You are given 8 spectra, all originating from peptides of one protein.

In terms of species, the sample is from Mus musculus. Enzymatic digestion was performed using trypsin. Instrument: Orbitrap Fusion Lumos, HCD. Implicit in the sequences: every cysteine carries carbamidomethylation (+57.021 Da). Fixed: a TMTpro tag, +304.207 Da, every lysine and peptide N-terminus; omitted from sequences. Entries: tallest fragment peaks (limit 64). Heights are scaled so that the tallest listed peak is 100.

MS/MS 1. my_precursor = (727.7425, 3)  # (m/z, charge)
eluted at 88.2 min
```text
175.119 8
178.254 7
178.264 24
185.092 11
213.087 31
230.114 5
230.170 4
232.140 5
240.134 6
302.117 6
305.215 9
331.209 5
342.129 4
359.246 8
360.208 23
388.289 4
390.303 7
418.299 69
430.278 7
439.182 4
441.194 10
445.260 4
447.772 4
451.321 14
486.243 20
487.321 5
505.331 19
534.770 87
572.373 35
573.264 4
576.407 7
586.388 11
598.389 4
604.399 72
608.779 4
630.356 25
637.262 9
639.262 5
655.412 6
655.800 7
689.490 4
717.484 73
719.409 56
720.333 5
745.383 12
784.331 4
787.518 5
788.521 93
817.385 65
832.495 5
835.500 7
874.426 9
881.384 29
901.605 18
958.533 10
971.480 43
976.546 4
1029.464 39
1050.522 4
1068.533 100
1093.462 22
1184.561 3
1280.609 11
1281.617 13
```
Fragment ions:
175.119  y(1)
232.140  y(2)
331.209  y(3)
430.278  y(4)
630.356  y(6)
745.383  y(7)
874.426  y(8)
971.480  y(9)
486.243  y(9) 2+
1068.533  y(10)
534.770  y(10) 2+
1280.609  y(12)
418.299  b(1)
505.331  b(2)
604.399  b(3)
717.484  b(4)
788.521  b(5)
901.605  b(6)
1050.522  y(10)-H2O
487.321  b(2)-H2O
586.388  b(3)-H2O
390.303  a(1)
576.407  a(3)
689.490  a(4)
185.092  int(PD-CO)
213.087  int(PD)
342.129  int(PED)
439.182  int(DPPE)
639.262  int(PPEDAE)
305.215  cleaved tag
1281.617  y(12) isotope
ID: LSVLALPDPPEDAEVVGR
Est. probability: 0.99

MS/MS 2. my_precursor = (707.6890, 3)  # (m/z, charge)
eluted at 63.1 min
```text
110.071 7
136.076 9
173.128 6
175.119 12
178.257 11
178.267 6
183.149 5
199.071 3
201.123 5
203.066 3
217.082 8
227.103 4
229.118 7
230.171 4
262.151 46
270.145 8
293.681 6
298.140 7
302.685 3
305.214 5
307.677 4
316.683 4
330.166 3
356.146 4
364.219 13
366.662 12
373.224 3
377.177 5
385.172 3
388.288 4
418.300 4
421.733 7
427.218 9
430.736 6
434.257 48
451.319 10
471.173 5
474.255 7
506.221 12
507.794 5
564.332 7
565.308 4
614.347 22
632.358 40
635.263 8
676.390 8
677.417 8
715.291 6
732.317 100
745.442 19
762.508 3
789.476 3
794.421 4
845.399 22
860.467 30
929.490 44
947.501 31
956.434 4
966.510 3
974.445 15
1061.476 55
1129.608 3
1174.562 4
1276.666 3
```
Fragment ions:
175.119  y(1)
262.151  y(2)
377.177  y(3)
506.221  y(4)
635.263  y(5)
732.317  y(6)
366.662  y(6) 2+
845.399  y(7)
974.445  y(8)
1061.476  y(9)
1174.562  y(10)
434.257  b(1)
632.358  b(3)
745.442  b(4)
860.467  b(5)
947.501  b(6)
1276.666  b(9)
715.291  y(6)-NH3
956.434  y(8)-H2O
614.347  b(3)-H2O
929.490  b(6)-H2O
1129.608  b(8)-H2O
173.128  int(SI-CO)
199.071  int(SE-H2O)
201.123  int(SI)
203.066  int(DS)
217.082  int(SE)
227.103  int(PE)
229.118  int(LD)
330.166  int(TLD)
356.146  int(PEE)
427.218  int(PTLD)
471.173  int(PEED)
305.214  cleaved tag
ID: EPTLDSISELPEEDSR
Est. probability: 0.99

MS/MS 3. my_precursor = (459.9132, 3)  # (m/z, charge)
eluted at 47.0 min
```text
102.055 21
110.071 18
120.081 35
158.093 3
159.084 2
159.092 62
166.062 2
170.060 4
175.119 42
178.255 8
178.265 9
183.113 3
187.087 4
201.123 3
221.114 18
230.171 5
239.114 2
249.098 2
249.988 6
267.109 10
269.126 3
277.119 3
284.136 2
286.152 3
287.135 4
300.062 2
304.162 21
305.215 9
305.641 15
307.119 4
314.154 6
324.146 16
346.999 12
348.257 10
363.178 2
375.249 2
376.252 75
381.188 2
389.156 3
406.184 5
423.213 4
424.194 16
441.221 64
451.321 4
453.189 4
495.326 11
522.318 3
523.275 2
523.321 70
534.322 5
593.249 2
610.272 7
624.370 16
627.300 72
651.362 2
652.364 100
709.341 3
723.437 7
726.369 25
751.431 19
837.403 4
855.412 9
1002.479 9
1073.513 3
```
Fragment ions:
175.119  y(1)
304.162  y(2)
441.221  y(3)
221.114  y(3) 2+
627.300  y(4)
314.154  y(4) 2+
726.369  y(5)
855.412  y(6)
1002.479  y(7)
376.252  b(1)
523.321  b(2)
652.364  b(3)
751.431  b(4)
158.093  y(1)-NH3
286.152  y(2)-H2O
287.135  y(2)-NH3
423.213  y(3)-H2O
424.194  y(3)-NH3
610.272  y(4)-NH3
305.641  y(4)-NH3 2+
709.341  y(5)-NH3
837.403  y(6)-H2O
348.257  a(1)
495.326  a(2)
624.370  a(3)
723.437  a(4)
239.114  int(HE-CO)
249.098  int(HE-H2O)
267.109  int(HE)
277.119  int(FE)
324.146  int(WH)
453.189  int(WHE)
102.055  imm(E)
110.071  imm(H)
120.081  imm(F)
159.092  imm(W)
305.215  cleaved tag
ID: AFEVWHER
Est. probability: 0.99

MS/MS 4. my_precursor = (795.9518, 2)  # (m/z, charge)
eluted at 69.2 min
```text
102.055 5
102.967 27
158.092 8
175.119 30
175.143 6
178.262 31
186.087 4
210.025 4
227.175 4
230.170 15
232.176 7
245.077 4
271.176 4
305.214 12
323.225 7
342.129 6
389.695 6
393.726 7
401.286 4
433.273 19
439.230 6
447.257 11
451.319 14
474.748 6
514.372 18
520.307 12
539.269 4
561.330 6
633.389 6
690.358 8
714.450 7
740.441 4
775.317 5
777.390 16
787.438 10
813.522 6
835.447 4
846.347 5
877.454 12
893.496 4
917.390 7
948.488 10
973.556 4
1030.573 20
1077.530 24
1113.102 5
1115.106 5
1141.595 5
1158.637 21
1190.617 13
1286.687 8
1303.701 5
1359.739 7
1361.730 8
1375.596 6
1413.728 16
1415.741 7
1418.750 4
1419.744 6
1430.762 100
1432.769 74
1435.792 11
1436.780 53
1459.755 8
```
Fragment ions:
175.119  y(1)
401.286  y(3)
514.372  y(4)
714.450  y(6)
813.522  y(7)
973.556  y(8)
1030.573  y(9)
1158.637  y(10)
433.273  b(1)
561.330  b(2)
877.454  b(5)
948.488  b(6)
1077.530  b(7)
1190.617  b(8)
1303.701  b(9)
158.092  y(1)-NH3
271.176  y(2)-NH3
1141.595  y(10)-NH3
1286.687  b(9)-NH3
787.438  prec-NH3 2+
102.055  imm(E)
305.214  cleaved tag
ID: QQGCVAELLLR
Est. probability: 0.99

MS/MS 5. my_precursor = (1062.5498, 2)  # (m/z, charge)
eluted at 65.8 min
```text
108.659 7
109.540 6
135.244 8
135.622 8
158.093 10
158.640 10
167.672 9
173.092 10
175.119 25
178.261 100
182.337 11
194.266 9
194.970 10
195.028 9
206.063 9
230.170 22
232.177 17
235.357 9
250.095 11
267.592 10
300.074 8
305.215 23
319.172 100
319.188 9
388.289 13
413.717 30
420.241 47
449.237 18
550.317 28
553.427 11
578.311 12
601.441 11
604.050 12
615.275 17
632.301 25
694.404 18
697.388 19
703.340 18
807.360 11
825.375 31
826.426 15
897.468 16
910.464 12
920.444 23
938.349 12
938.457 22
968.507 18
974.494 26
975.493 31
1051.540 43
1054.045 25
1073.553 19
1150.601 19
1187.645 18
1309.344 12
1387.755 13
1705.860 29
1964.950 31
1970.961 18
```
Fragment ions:
175.119  y(1)
319.172  y(3)
632.301  y(6)
703.340  y(7)
974.494  y(10)
1073.553  y(11)
420.241  b(1)
578.311  b(3)
825.375  b(5)
938.457  b(6)
1051.540  b(7)
1150.601  b(8)
158.093  y(1)-NH3
615.275  y(6)-NH3
807.360  b(5)-H2O
920.444  b(6)-H2O
550.317  a(3)
910.464  a(6)
1054.045  prec-NH3 2+
305.215  cleaved tag
975.493  y(10) isotope
ID: DGTCSLLVTGLAPTDSGR
Est. probability: 0.99

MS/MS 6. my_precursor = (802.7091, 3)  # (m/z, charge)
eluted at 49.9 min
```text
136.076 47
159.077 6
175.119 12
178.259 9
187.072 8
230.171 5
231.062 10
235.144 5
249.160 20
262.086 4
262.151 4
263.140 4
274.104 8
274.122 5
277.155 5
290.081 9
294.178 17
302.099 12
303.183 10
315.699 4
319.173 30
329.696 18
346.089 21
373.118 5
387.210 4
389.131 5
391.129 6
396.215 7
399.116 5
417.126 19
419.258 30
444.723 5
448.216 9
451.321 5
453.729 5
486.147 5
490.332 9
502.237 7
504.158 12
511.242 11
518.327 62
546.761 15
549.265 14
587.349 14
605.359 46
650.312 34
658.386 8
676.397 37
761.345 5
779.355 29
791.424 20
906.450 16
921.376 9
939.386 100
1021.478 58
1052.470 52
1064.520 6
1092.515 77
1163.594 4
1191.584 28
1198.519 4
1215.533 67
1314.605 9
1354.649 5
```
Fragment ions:
175.119  y(1)
262.151  y(2)
319.173  y(3)
448.216  y(4)
549.265  y(5)
650.312  y(6)
779.355  y(7)
939.386  y(8)
1052.470  y(9)
1215.533  y(10)
1314.605  y(11)
419.258  b(1)
518.327  b(2)
605.359  b(3)
676.397  b(4)
791.424  b(5)
906.450  b(6)
1021.478  b(7)
1092.515  b(8)
1191.584  b(9)
1354.649  b(10)
761.345  y(7)-H2O
921.376  y(8)-H2O
587.349  b(3)-H2O
658.386  b(4)-H2O
490.332  a(2)
1064.520  a(8)
1163.594  a(9)
159.077  int(SA)
187.072  int(AD)
231.062  int(DD)
235.144  int(VY-CO)
249.160  int(YI-CO)
262.086  int(CE-CO)
263.140  int(VY)
274.104  int(SAD)
274.122  int(IC)
277.155  int(YI)
290.081  int(CE)
302.099  int(ADD)
346.089  int(DDD)
373.118  int(CET-H2O)
389.131  int(SADD)
391.129  int(CET)
417.126  int(ADDD)
136.076  imm(Y)
ID: NVSADDDAVYICETTEGSR
Est. probability: 0.99

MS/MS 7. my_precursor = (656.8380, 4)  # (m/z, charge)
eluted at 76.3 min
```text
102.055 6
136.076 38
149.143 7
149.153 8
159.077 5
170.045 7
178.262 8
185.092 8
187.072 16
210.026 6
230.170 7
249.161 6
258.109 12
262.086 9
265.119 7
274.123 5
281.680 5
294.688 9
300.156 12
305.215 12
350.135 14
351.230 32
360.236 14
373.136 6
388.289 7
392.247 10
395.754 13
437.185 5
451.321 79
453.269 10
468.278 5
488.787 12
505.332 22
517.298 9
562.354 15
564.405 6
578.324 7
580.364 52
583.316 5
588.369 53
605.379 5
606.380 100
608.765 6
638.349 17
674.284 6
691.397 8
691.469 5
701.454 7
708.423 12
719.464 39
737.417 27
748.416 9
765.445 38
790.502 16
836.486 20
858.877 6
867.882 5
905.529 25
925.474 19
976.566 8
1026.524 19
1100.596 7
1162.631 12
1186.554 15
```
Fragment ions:
451.321  y(1)
580.364  y(2)
708.423  y(3)
765.445  y(4)
925.474  y(5)
1026.524  y(6)
1186.554  y(7)
392.247  b(1)
505.332  b(2)
606.380  b(3)
719.464  b(4)
790.502  b(5)
905.529  b(6)
976.566  b(7)
1162.631  b(9)
562.354  y(2)-H2O
281.680  y(2)-H2O 2+
691.397  y(3)-NH3
748.416  y(4)-NH3
588.369  b(3)-H2O
701.454  b(4)-H2O
691.469  a(4)
159.077  int(AD-CO)
187.072  int(AD)
258.109  int(QE)
262.086  int(CT)
274.123  int(LC)
300.156  int(IAD)
350.135  int(GEY)
373.136  int(DAGE)
437.185  int(YLC)
102.055  imm(E)
136.076  imm(Y)
305.215  cleaved tag
ID: SLTIADAGEYLCTCGQEK
Est. probability: 0.99

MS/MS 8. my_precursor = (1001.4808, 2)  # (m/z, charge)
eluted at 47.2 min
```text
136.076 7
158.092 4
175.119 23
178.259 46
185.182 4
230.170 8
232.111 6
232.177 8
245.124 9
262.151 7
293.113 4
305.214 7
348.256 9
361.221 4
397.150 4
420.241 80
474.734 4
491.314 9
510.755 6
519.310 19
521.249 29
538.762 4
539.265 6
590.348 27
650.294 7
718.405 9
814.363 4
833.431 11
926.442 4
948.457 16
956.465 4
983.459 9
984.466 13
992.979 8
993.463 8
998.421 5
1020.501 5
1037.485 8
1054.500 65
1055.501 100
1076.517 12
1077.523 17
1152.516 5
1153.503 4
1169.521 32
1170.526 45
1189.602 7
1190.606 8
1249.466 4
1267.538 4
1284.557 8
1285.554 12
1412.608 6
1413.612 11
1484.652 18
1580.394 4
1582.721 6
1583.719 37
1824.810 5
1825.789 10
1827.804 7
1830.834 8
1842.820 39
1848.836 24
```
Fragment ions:
175.119  y(1)
262.151  y(2)
361.221  y(3)
521.249  y(4)
650.294  y(5)
926.442  y(7)
983.459  y(8)
1054.500  y(9)
1169.521  y(10)
1284.557  y(11)
1412.608  y(12)
1582.721  y(14)
420.241  b(1)
519.310  b(2)
590.348  b(3)
718.405  b(4)
833.431  b(5)
948.457  b(6)
1076.517  b(8)
1189.602  b(9)
158.092  y(1)-NH3
245.124  y(2)-NH3
1267.538  y(11)-NH3
491.314  a(2)
293.113  int(YE)
136.076  imm(Y)
305.214  cleaved tag
1170.526  y(10) isotope
1190.606  b(9) isotope
1285.554  y(11) isotope
ID: DVAQDDAGLYECVSR
Est. probability: 0.99

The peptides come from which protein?
Obscurin (Obscn, A2AAJ9).